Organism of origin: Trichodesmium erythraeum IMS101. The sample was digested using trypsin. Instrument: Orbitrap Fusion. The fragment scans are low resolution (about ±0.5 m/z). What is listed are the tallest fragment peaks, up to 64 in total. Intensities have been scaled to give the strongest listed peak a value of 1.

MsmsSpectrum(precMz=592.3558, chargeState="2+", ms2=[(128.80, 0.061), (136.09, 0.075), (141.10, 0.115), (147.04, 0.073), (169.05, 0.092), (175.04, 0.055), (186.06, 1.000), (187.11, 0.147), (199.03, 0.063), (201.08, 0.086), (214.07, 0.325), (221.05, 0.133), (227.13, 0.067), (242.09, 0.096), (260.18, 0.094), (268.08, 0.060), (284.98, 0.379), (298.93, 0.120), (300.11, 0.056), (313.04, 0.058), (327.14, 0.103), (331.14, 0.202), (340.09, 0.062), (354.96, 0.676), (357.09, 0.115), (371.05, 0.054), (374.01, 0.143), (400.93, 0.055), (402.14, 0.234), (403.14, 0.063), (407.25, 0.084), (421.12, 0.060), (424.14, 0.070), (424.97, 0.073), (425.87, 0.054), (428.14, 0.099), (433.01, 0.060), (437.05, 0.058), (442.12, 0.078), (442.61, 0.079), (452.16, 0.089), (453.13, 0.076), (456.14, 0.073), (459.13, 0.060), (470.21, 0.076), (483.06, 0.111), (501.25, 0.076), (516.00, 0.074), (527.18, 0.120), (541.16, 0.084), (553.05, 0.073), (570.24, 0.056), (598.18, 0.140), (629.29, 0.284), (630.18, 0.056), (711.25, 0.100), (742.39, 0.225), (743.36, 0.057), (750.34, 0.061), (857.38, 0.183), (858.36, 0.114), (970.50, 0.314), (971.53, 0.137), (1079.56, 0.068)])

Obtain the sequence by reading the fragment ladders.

With a charge of 2+, the precursor at m/z 592.3558 amounts to 1182.697 Da as a neutral molecule.

The y ions, taken from the C-terminus, build up from water plus a proton (19.018):
y1 147.04: +128.02 = K/Q
y2 260.18: +113.14 = L/I
y3 331.14: +70.96 = A
y4 402.14: +71.00 = A
y5 501.25: +99.11 = V
y ion 629.29: +128.04 = a mass that would fit K/Q, or A + G
y ion 742.39: +113.10 = L/I
y ion 857.38: +114.99 = D
y ion 970.50: +113.12 = L/I
Whole peptide (MH+) minus the last y ion: 213.20 = a mass that would fit G + R, or N + V

b ladder (N-terminus first), start = proton (1.007):
b2 214.07: +213.06 = a mass that would fit G + R, or N + V
b3 327.14: +113.07 = L/I
b4 442.12: +114.98 = D

Putting the steps together: [213.06 Da]LDL[128.04 Da]VAAL(K/Q). This is not a full sequence. L stands for leucine or isoleucine, which have the same mass.

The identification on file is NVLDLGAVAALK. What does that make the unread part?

213.06 Da is NV, whose residues add up to 213.111.
128.04 Da is GA, whose residues add up to 128.059.
Calculated mass 1182.697 Da; observed 1182.697 Da.

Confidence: confident, 99%
Annotation: 147.04 (y1+), 186.06 (a2+), 214.07 (b2+), 242.09 (y2-H2O+), 260.18 (y2+), 327.14 (b3+), 331.14 (y3+), 402.14 (y4+), 403.14 (y4+ isotope), 424.14 (b4-H2O+), 424.97 (b4-NH3+), 442.12 (b4+), 501.25 (y5+), 527.18 (a5+), 629.29 (y7+), 630.18 (y7+ isotope), 742.39 (y8+), 743.36 (y8+ isotope), 857.38 (y9+), 858.36 (y9+ isotope), 970.50 (y10+), 971.53 (y10+ isotope)